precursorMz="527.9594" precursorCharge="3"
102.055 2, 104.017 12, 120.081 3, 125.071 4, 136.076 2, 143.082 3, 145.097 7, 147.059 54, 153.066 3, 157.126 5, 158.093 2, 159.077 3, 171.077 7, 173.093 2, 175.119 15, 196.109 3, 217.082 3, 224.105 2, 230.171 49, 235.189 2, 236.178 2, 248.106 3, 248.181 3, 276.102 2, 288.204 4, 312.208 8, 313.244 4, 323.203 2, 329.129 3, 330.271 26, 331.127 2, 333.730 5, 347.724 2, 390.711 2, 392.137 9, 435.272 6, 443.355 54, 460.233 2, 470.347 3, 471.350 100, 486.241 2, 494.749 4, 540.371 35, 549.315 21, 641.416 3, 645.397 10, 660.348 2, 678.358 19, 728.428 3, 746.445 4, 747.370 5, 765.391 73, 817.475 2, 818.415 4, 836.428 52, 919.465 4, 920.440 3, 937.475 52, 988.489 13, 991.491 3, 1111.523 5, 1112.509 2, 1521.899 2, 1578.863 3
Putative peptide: K[+229.1629]IC[+71.0371]TASENFLR
Estimated probability: 99%
Also possible: none
Mods: a TMT 6/10/11-plex tag on K1 and propionamide on C3
Precursor error: +1.0 ppm
Explained intensity: 72%
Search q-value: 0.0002
Protein's organism: Mus musculus
Neutral mass: 1580.856 Da
Residues whose order the peaks leave open: K1-I2
Ions assigned: 102.055 -> imm E; 120.081 -> imm F; 145.097 -> int(TA-28); 158.093 -> y1-17; 159.077 -> int(AS); 173.093 -> int(TA); 175.119 -> y1; 217.082 -> int(SE); 230.171 -> tag ion; 236.178 -> b2^2+; 248.106 -> int(C[+71.0371]T-28); 276.102 -> int(C[+71.0371]T); 288.204 -> y2; 323.203 -> b3^2+; 330.271 -> a1; 331.127 -> int(SEN); 435.272 -> y3; 443.355 -> a2; 460.233 -> y8-18^2+; 471.350 -> b2; 549.315 -> y4; 645.397 -> b3; 660.348 -> y5-18; 678.358 -> y5; 728.428 -> b4-18; 746.445 -> b4; 765.391 -> y6; 817.475 -> b5; 818.415 -> y7-18; 836.428 -> y7; 919.465 -> y8-18; 937.475 -> y8; 1111.523 -> y9

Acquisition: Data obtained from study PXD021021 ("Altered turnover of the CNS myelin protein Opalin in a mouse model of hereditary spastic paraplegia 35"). Organism of origin: Mus musculus. Protein digestion was performed with trypsin. The data come from LTQ Orbitrap Velos. Fragments with a clear isotope pattern were recalculated as singly charged ions.